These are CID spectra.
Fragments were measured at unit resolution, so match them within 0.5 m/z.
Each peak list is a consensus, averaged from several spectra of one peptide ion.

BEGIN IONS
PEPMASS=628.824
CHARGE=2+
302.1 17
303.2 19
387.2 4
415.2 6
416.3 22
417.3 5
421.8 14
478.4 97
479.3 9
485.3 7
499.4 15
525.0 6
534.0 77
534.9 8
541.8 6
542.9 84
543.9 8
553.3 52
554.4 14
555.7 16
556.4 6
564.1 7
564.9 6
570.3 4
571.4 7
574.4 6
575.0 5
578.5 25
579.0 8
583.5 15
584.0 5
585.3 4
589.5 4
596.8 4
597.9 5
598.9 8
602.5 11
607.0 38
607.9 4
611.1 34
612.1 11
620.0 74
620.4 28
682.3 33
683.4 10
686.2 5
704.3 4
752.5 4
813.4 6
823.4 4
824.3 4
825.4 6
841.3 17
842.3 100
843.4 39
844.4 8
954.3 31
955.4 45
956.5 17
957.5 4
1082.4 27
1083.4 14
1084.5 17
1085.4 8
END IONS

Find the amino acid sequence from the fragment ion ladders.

The neutral mass calculated from the precursor m/z 628.824 and charge 2+ is 1255.633 Da.

From the C-terminus, the y series, with water plus one proton (19.018) as its origin:
y2 303.2: +284.2 = a gap that fits F + H, or H + M(+15.99), or K/Q + R (order open)
y3 416.3: +113.1 = L/I
y4 553.3: +137.0 = H
y5 682.3: +129.0 = E
y? 842.3: +160.0 = a gap that fits C + G (order open)
y? 955.4: +113.1 = L/I
y? 1084.5: +129.1 = E
Subtract the last y ion from the whole peptide (MH+): 172.1 = a gap that fits A + T, or D + G (order open)

b series | from N-terminus | start H+ (1.007):
b? 302.1: +301.1 = a gap that fits D + W (order open)
b? 415.2: +113.1 = L/I
b? 704.3: +289.1 = a gap that fits C + W (order open)
b? 841.3: +137.0 = H
b? 954.3: +113.0 = L/I
b? 1082.4: +128.1 = K/Q
Between the last b ion and the whole peptide (MH+ - H2O): 156.2 = R

These steps get as far as <gap 172.1>EL<gap 160.0>EHL(K/Q)R, leaving the gaps open. L stands for leucine or isoleucine, which have the same mass.

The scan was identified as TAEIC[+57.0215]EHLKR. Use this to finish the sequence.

172.1 Da is TA, whose residues add up to 172.085.
160.0 Da is C[+57.0215], whose residues add up to 160.031.
Peptide mass: 1255.634 Da (calculated).

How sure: high, 99%
Ion assignments: b3 at 302.1 | y2 at 303.2 | a4 at 387.2 | b4 at 415.2 | y3 at 416.3 | y3 13C at 417.3 | y6++ at 421.8 | y7++ at 478.4 | y8++ at 542.9 | y4 at 553.3 | y4 13C at 554.4 | y9++ at 578.5 | p-H2O++ at 620.0 | y5 at 682.3 | y5 13C at 683.4 | b6-H2O at 686.2 | b6 at 704.3 | a7 at 813.4 | b7-H2O at 823.4 | y6-NH3 at 825.4 | b7 at 841.3 | y6 at 842.3 | y6 13C at 843.4 | b8 at 954.3 | y7 at 955.4 | y7 13C at 956.5 | b9 at 1082.4 | b9 13C at 1083.4 | y8 at 1084.5 | y8 13C at 1085.4